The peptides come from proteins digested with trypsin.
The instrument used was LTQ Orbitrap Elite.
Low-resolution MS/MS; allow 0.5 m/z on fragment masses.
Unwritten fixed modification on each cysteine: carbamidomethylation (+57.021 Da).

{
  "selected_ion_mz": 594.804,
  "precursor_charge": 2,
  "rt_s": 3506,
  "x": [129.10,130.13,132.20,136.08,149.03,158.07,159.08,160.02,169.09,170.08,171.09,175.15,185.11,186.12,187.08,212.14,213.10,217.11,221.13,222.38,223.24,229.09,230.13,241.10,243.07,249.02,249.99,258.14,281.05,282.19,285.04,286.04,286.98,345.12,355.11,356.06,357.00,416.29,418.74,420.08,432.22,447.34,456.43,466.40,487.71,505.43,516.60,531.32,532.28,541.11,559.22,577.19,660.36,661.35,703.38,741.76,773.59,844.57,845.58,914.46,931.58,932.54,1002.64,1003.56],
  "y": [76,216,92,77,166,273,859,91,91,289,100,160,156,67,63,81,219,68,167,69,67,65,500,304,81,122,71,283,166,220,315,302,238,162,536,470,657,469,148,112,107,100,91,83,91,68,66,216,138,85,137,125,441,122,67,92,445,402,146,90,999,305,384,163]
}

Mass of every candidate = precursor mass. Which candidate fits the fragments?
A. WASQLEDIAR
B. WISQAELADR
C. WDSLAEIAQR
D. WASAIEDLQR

(D)
Matched b and y ions by option: 7 for A, 2 for B, 3 for C and 11 for D.

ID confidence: 99%
Interpreted peaks: y1 175.15 | a2 230.13 | b2 258.14 | b3 345.12 | b4 or y3 416.29 | y8^2+ 466.40 | y4 531.32 | y5 660.36 | y5 isotope 661.35 | y6 773.59 | y7 844.57 | y7 isotope 845.58 | y8-17 914.46 | y8 931.58 | y8 isotope 932.54 | y9 1002.64 | y9 isotope 1003.56